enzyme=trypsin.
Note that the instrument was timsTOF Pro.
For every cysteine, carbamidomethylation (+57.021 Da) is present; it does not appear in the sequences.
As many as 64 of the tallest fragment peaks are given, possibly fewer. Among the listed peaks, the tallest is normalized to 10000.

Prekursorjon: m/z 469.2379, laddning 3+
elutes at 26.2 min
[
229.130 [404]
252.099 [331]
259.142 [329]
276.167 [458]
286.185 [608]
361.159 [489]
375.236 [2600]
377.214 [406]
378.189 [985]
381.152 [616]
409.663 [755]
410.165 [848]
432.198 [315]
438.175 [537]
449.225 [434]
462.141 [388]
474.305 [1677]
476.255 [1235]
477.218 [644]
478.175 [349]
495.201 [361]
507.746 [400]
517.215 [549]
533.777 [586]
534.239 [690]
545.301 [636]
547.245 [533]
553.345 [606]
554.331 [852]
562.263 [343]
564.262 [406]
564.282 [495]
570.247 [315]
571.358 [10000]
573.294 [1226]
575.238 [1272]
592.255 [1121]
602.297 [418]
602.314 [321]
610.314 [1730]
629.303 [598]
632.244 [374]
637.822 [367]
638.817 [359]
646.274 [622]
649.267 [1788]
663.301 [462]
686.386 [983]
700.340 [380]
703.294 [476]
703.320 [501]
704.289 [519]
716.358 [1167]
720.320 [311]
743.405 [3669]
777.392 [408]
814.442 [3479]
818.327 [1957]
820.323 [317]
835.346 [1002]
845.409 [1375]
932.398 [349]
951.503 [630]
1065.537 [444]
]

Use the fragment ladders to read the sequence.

The precursor ion (m/z 469.2379, charge 3+) has a neutral mass of 1404.692 Da.

y ladder, read from the C-terminal end, beginning with water plus a proton (19.018):
y2 276.167: +257.149 = a gap that could be E + K, or R + T
y3 375.236: +99.069 = V
y4 474.305: +99.069 = V
y5 571.358: +97.053 = P
y6 686.386: +115.028 = D
y7 743.405: +57.019 = G
y8 814.442: +71.037 = A
y9 951.503: +137.061 = H
y10 1065.537: +114.034 = N
From the final y ion to the whole peptide (MH+): 340.16 = residues not identified by this step

We read the b series from the N-terminus, starting from a proton (1.007):
b? 592.255: +591.248 = residues not identified by this step
b? 663.301: +71.046 = A
b? 720.320: +57.019 = G
b? 835.346: +115.026 = D
b? 932.398: +97.052 = P

The steps fix [340.16 Da]NHAGDPVV[257.149 Da], where a mass stands for residues that they leave open.

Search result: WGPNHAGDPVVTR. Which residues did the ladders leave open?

340.16 Da is WGP, whose residues add up to 340.154.
257.149 Da is TR, whose residues add up to 257.149.
Its calculated mass is 1404.690 Da, and the precursor gives 1404.692.

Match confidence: very strong, 99%
What each peak is:
259.14 y2-NH3
276.17 y2
286.19 y5(2+)
375.24 y3
381.15 int. HAGD
409.66 b8-NH3(2+)
438.18 b4-NH3
474.31 y4
476.26 y9(2+)
477.22 int. PNHAG
553.35 y5-H2O
554.33 y5-NH3
571.36 y5
573.29 y11-NH3(2+)
575.24 b5-NH3
592.26 b5
610.31 y12(2+)
646.27 b6-NH3
663.30 b6
686.39 y6
703.29 b7-NH3
720.32 b7
743.41 y7
814.44 y8
818.33 b8-NH3
835.35 b8
932.40 b9
951.50 y9
1065.54 y10